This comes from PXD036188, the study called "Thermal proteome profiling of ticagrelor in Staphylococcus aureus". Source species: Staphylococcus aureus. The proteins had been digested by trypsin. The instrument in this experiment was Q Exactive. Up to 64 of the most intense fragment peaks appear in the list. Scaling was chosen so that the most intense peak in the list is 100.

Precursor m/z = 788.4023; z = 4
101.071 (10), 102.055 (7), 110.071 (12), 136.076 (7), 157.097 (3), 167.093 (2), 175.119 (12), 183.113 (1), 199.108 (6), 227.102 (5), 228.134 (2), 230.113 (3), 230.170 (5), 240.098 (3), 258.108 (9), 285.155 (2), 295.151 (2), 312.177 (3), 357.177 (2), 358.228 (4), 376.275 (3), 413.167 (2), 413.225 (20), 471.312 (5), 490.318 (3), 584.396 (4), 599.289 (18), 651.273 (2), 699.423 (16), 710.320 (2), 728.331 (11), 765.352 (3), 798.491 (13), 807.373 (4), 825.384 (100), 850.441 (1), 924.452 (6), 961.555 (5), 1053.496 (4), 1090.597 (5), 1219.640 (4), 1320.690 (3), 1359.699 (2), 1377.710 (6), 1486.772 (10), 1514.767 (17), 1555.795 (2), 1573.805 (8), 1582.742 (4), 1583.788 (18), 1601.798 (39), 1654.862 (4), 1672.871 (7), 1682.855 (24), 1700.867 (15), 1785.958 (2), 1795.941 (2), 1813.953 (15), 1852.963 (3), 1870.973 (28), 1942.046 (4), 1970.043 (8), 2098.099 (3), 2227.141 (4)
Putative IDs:
1. [TMT6plex]-QLIDVYEETGHSVIGVQEVPEADTHR (almost certain)
Modifications: a TMT 6/10/11-plex tag on the N-terminus; Calculated monoisotopic mass: 3149.5832 Da; Precursor error: -1.0 ppm; Intensity explained: 96%; Bonds covered: 24 of 25; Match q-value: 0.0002; Observed mass: 3149.580 Da; Stretches of unproven order: A22-D23
Interpreted peaks: {"Imm-Q": 101.071, "Imm-E": 102.055, "Imm-H": 110.071, "Imm-Y": 136.076, "internal GV": 157.097, "y1": 175.119, "internal PE-CO": 199.108, "internal PE": 227.102, "internal VQ": 228.134, "internal QE-CO": 230.113, "intact tag": 230.170, "internal QE-H2O": 240.098, "internal QE": 258.108, "internal GVQ": 285.155, "y2-NH3": 295.151, "y2": 312.177, "internal VQE": 357.177, "b1": 358.228, "internal PEAD": 413.167, "y3": 413.225, "b2": 471.312, "b3": 584.396, "y5": 599.289, "internal PEADTH": 651.273, "b4": 699.423, "y6-H2O": 710.320, "y6": 728.331, "b5": 798.491, "y7-H2O": 807.373, "y7": 825.384, "y8": 924.452, "b6": 961.555, "y9": 1053.496, "b7": 1090.597, "b8": 1219.640, "b9": 1320.690, "b10-H2O": 1359.699, "b10": 1377.710, "a11": 1486.772, "b11": 1514.767, "a12": 1573.805, "b12-H2O": 1583.788, "b12": 1601.798, "a13": 1672.871, "b13-H2O": 1682.855, "b13": 1700.867, "a14": 1785.958, "b14-H2O": 1795.941, "b14": 1813.953, "b15-H2O": 1852.963, "b15": 1870.973, "a16": 1942.046, "b16": 1970.043, "b17": 2098.099, "b18": 2227.141}